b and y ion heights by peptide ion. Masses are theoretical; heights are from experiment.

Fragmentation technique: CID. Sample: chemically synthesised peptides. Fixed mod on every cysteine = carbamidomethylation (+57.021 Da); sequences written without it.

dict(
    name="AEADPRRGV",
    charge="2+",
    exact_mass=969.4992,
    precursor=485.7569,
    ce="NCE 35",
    x=[201.087,292.685,385.717,387.151,398.707,584.363],
    I=[2,100,12,2,2,2],
    ann=["b2","y5^2","y7^2","b4","b7^2","y5"]
)

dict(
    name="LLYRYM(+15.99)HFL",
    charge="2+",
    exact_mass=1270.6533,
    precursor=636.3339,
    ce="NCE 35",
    x=[227.175,273.674,279.170,416.229,428.723,497.252,523.250,546.340,563.265,570.787,579.792,709.403,726.328,856.439,882.429,993.497,1045.492],
    I=[1,2,11,8,1,52,12,4,1,100,32,4,2,13,2,27,7],
    ann=["b2","b4^2","y2","y3","b6^2","b7^2","y7^2","b4","y4","b8^2","y8^2","b5","y5","b6","y6","b7","y7"]
)

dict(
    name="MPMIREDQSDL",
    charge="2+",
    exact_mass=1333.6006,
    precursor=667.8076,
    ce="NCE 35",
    x=[229.101,247.129,334.161,360.141,431.699,437.202,462.219,473.225,488.241,501.231,544.747,553.761,577.246,602.287,629.326,706.289,758.369,862.390,873.396,975.474,1001.454,1088.486,1106.515,1203.567],
    I=[2,3,6,8,2,3,4,4,4,8,10,5,3,100,9,2,6,18,15,13,17,8,11,11],
    ann=["b2","y2","y3","b3","y7^2","b7^2","y4","b4","y8^2","b8^2","b9^2","y9^2","y5","y10^2","b5","y6","b6","y7","b7","y8","b8","b9","y9","y10"]
)

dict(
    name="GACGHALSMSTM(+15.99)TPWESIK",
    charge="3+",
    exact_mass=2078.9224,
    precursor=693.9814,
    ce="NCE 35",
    x=[260.197,346.118,347.229,380.205,430.729,443.189,476.271,486.705,504.247,537.229,554.214,598.287,610.746,661.270,662.351,663.807,667.298,707.323,754.330,759.404,799.384,802.836,860.451,867.913,885.371,896.424,910.874,967.416,972.403,976.439,1007.487,1073.450,1108.534,1195.566,1220.486,1321.533],
    I=[9,6,25,25,9,12,12,22,12,25,22,25,31,75,47,6,100,12,12,66,9,12,69,53,50,6,22,75,28,6,22,16,6,6,6,6],
    ann=["y2","b4","y3","y6^2","y7^2","b9^2","y4","b10^2","y8^2","b11^2","b6","y10^2","b12^2","b13^2","y5","y11^2","b7","y12^2","b8","y6","y14^2","b15^2","y7","y15^2","b9","y16^2","b17^2","b18^2","b10","y17^2","y8","b11","y9","y10","b12","b13"]
)

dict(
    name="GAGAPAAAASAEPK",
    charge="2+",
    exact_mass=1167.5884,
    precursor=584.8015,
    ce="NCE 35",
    x=[186.087,244.166,257.124,337.179,354.177,373.208,408.217,425.214,444.245,456.743,492.261,496.251,520.772,531.277,556.291,567.289,602.314,638.326,673.352,725.358,744.389,796.395,815.426,912.479,925.437,983.516,1022.490,1040.537],
    I=[3,29,14,4,5,24,5,19,14,100,12,33,95,41,36,76,47,22,90,14,49,28,10,80,42,2,9,7],
    ann=["b3","y2","b4","y7^2","b5","y3","y9^2","b6","y4","y10^2","y11^2","b7","y12^2","y5","y13^2","b8","y6","b9","y7","b10","y8","b11","y9","y10","b12","y11","b13","y12"]
)

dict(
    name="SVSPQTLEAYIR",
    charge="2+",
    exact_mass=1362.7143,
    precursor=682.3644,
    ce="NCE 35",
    x=[274.140,288.203,451.266,497.272,522.303,545.798,589.314,600.299,651.346,713.383,764.430,842.425,865.478,993.536,1076.526,1090.589,1177.621],
    I=[3,3,4,1,7,100,99,2,13,2,5,2,7,2,1,12,12],
    ann=["b3","y2","y3","y8^2","y4","y9^2","y10^2","b6","y5","b7","y6","b8","y7","y8","b10","y9","y10"]
)